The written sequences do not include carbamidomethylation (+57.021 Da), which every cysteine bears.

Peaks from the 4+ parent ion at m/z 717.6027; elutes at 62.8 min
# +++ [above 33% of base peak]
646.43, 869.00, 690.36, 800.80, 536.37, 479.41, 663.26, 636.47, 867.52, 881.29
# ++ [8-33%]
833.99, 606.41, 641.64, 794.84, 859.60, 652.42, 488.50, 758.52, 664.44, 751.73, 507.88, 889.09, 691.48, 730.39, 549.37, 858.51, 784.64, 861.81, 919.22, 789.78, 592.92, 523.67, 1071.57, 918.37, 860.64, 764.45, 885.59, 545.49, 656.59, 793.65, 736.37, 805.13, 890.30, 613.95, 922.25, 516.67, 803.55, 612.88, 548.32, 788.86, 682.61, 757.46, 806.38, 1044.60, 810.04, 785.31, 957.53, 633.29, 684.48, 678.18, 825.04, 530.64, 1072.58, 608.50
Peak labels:
y7: 549.37
y8 +G: 606.41
y9 +G: 663.26
y10 +T: 764.45
y15++: 545.49
b11++: 641.64
y9 isotope: 664.44
Best match: YSTVFLALDRDPAESIGGPGGTGGGGSGGSK
How sure: highly likely
Mass error: +2.9 ppm
Intensity explained: 12%
Cleavages seen: 6 of 30
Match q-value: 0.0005
Observed mass: 2866.382 Da

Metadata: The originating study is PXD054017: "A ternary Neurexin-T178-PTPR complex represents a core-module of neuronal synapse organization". Species in the dataset: Mus musculus and Rattus norvegicus. Conditions of this sample: material: brain membrane fraction; treatment: affinity purification with anti-NRX1-3; method: Orbitrap Elite, CID top10. The digest was prepared with trypsin. Tandem mass spectra were obtained by CID. Low-resolution MS/MS; allow 0.5 m/z on fragment masses.